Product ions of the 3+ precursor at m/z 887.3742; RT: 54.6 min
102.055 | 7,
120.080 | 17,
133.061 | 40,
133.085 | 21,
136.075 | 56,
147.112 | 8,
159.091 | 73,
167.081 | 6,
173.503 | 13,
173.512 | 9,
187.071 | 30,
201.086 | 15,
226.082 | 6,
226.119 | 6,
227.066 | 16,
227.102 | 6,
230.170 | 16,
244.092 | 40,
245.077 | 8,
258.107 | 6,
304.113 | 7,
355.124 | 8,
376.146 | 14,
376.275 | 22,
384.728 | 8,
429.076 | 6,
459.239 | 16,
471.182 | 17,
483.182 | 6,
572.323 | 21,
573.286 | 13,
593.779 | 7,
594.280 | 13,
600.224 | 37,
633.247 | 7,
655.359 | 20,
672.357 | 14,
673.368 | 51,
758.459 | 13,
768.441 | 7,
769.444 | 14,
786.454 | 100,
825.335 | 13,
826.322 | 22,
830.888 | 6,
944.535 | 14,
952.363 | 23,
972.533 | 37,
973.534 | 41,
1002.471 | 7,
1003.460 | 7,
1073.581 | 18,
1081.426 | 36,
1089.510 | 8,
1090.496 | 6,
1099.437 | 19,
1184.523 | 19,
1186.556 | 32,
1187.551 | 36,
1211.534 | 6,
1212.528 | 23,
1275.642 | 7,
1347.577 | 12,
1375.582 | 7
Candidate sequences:
1) [TMT6plex]-DNLTLWTS[Phospho]ENQGDEGDAGEGEN 0.80
2) something else 0.20
Assigned peaks: {"133.061": "y1", "459.239": "b2", "572.323": "b3", "673.368": "b4", "786.454": "b5", "972.533": "b6", "1073.581": "b7", "244.092": "y2-H2O", "245.077": "y2-NH3", "655.359": "b4-H2O", "768.441": "b5-H2O", "758.459": "a5", "944.535": "a6", "258.107": "internal AGE", "102.055": "immonium E", "159.091": "immonium W", "230.170": "intact tag", "973.534": "b6 isotope"}

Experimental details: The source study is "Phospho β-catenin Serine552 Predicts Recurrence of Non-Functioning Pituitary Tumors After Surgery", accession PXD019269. This one is from Homo sapiens. Experimental condition: material: pituitary tumour tissue; clinical group: non-functioning pituitary tumour; extract: TiO2 phosphopeptide enrichment; tmt channels: non-invasive/non-recurrent (126), invasive (127, 129), recurrent (130); fraction: bRPLC fraction 10. The proteins underwent trypsin digestion. MS/MS on LTQ Orbitrap, fragmentation by HCD.